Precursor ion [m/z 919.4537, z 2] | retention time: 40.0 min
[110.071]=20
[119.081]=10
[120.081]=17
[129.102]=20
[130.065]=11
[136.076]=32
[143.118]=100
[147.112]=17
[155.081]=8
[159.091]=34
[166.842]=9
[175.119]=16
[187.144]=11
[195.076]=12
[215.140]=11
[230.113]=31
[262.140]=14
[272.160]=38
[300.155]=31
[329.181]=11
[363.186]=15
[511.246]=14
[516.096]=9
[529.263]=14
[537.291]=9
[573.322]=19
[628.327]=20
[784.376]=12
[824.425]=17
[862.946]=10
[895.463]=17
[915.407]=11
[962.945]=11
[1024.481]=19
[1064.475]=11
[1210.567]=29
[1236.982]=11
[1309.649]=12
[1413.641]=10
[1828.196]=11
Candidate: [Carbamidomethyl]-LETQVWEAHNPLTDK - likely
Precursor neutral mass: 1836.893 Da
Peak assignments: [(143.118, "a(1)+"), (272.160, "a(2)+"), (159.091, "imm(W)"), (300.155, "b(2)+"), (230.113, "int(TQ)"), (1210.567, "y(10)+"), (628.327, "b(5)+"), (129.102, "y(1)-H2O+"), (110.071, "imm(H)"), (573.322, "y(5)+"), (147.112, "y(1)+"), (824.425, "y(7)+"), (895.463, "y(8)+"), (363.186, "y(3)+"), (511.246, "b(4)-H2O+"), (262.140, "y(2)+"), (529.263, "b(4)+"), (1309.649, "y(11)+"), (215.140, "int(LT)"), (187.144, "int(LT-CO)"), (329.181, "int(TQV)")]

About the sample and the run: Organism(s): Homo sapiens. Conditions of this sample: strain: U2OS; material: cells; genotype: stable expression of 3xFlag-tagged C3orf33; treatment: anti-Flag affinity purification; medium: DMEM high glucose with 10% FBS; extract: anti-Flag bead eluate (3xFlag peptide competition). The digest was prepared with trypsin. The peptides were measured on Q Exactive.